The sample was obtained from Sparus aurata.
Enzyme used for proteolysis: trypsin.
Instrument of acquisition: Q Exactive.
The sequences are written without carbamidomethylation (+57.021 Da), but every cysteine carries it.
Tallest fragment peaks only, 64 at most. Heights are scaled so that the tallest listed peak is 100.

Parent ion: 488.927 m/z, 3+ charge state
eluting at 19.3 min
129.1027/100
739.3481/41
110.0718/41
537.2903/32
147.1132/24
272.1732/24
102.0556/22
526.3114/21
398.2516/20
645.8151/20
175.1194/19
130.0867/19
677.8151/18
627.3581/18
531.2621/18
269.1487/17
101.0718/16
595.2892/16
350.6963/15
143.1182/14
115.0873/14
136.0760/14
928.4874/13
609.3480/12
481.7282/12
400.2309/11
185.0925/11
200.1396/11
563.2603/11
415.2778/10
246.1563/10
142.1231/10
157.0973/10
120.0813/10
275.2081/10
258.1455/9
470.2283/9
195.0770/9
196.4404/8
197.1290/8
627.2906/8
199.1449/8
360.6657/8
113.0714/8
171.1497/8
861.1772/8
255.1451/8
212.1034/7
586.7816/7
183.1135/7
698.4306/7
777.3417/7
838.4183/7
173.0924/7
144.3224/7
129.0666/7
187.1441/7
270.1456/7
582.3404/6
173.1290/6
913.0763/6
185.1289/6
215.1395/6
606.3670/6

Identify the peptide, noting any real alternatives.
RLQQTVSDHQPR, probability 99%

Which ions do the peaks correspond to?
175.1194 -> y1 | 272.1732 -> y2 | 400.2309 -> y3 | 537.2903 -> y4 | 269.1487 -> y4^2+ | 739.3481 -> y6 | 838.4183 -> y7 | 398.2516 -> b3 | 526.3114 -> b4 | 627.3581 -> b5 | 928.4874 -> b8 | 255.1451 -> y2-NH3 | 609.3480 -> b5-H2O | 101.0718 -> Imm-Q | 110.0718 -> Imm-H

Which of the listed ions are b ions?
b3, b4, b5 and b8.

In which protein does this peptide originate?
Advillin (AVIL, A0A671YD41), residues 605 to 616.

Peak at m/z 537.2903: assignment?
Peak at m/z 537.2903, assigned y4: the last 4 residues (HQPR), charge 1+.

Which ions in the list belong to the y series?
y1, y2, y3, y4, y6 and y7.